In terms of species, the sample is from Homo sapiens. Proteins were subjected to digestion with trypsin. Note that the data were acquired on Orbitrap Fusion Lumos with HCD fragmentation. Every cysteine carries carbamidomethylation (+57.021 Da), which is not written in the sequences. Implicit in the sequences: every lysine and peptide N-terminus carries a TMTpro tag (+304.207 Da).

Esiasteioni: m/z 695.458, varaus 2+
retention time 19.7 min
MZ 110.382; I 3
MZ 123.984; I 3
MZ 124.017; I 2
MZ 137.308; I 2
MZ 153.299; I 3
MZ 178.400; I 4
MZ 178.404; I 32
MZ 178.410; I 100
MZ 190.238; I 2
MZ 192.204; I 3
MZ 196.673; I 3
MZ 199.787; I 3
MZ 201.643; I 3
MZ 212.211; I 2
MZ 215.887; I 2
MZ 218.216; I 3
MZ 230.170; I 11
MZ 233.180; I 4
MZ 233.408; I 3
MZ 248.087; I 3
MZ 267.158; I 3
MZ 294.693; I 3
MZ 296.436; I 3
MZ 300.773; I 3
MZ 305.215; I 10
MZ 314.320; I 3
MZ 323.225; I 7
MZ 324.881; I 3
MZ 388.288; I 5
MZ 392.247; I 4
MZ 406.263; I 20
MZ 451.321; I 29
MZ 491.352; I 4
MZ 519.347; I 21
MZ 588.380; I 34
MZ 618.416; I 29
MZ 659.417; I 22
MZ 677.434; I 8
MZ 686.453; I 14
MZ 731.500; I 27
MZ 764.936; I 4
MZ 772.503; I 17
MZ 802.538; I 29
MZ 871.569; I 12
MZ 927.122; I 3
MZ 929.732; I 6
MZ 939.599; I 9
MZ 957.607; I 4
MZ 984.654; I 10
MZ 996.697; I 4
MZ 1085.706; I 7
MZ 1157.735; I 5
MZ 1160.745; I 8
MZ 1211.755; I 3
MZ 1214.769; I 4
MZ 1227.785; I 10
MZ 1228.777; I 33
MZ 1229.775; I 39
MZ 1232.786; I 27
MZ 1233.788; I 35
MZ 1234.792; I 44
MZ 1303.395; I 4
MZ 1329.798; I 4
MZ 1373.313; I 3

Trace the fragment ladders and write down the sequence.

The neutral mass is 1388.901 Da for the 2+ precursor at m/z 695.458.

Start at 19.018 (water plus a proton) and follow the y series from the C-terminus:
y1 451.321: +432.303 = K(+304.21)
y2 588.380: +137.059 = H
y3 659.417: +71.037 = A
y4 772.503: +113.086 = L/I
y5 871.569: +99.066 = V
y6 984.654: +113.085 = L/I
Delta mass, final y ion to intact peptide (MH+): 405.25 = T with the terminal +304.21

From a start of one proton (1.007), the b ions read from the N-terminal end:
b1 406.263: +405.256 = T with the terminal +304.21
b2 519.347: +113.084 = L/I
b3 618.416: +99.069 = V
b4 731.500: +113.084 = L/I
b5 802.538: +71.038 = A
b6 939.599: +137.061 = H
Remaining mass between the last b ion and MH+ - H2O: 432.30 = K(+304.21)

The peptide comes out as TIVLAHK, calculated mass 1388.900 Da. The steps do not tell L from I, so the letters chosen there are not shown by the ladders.

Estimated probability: 99%
Annotated peaks: 451.321: y_1 +K, 588.380: y_2 +H, 659.417: y_3 +A, 772.503: y_4 +L, 871.569: y_5 +V, 984.654: y_6 +I, 406.263: b_1 +T, 519.347: b_2 +I, 618.416: b_3 +V, 731.500: b_4 +L, 802.538: b_5 +A, 939.599: b_6 +H, 491.352: a_2, 686.453: prec-H2O^2, 305.215: tag ion